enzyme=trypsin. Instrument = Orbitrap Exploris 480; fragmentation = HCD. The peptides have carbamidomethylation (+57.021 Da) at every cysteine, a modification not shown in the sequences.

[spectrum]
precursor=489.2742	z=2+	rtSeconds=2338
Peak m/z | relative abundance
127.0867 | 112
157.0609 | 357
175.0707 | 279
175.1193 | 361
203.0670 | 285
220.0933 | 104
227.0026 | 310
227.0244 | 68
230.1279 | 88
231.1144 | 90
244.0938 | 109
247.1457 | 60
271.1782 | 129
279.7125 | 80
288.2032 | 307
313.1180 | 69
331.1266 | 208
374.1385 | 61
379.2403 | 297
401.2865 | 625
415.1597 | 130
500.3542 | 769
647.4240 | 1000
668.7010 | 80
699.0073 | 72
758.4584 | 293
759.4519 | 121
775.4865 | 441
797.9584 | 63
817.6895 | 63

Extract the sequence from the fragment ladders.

The precursor ion at m/z 489.2742 carries charge 2+, so its neutral mass is 976.534 Da.

y series, reading in from the C-terminus, initial value water plus a proton (19.018):
y1 175.1193: +156.1015 = R
y2 288.2032: +113.0839 = L/I
y3 401.2865: +113.0833 = L/I
y4 500.3542: +99.0677 = V
y5 647.4240: +147.0698 = F
y6 775.4865: +128.0625 = Q
Intact peptide (MH+) less the final y ion: 202.05 = a mass that would fit D + S

Stepping through the b ions from the N-terminus, beginning from a proton (1.007):
b2 203.0670: +202.0597 = a mass that would fit A + M, or D + S
b3 331.1266: +128.0596 = Q

These singly charged ions give only part of the sequence: <gap 202.0597>QFVLLR. Leu and Ile weigh the same, so both are written L.

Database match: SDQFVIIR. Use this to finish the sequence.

202.0597: SD, 202.059 by calculation
The peptide's calculated mass is 976.534 Da.

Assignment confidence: 99%
Explained peaks:
a2	175.0707
y1	175.1193
b2	203.0670
internal-DQ	244.0938
internal-FV	247.1457
y2-NH3	271.1782
y2	288.2032
b3-H2O	313.1180
b3	331.1266
y3	401.2865
y4	500.3542
y5	647.4240
y6-NH3	758.4584
y6	775.4865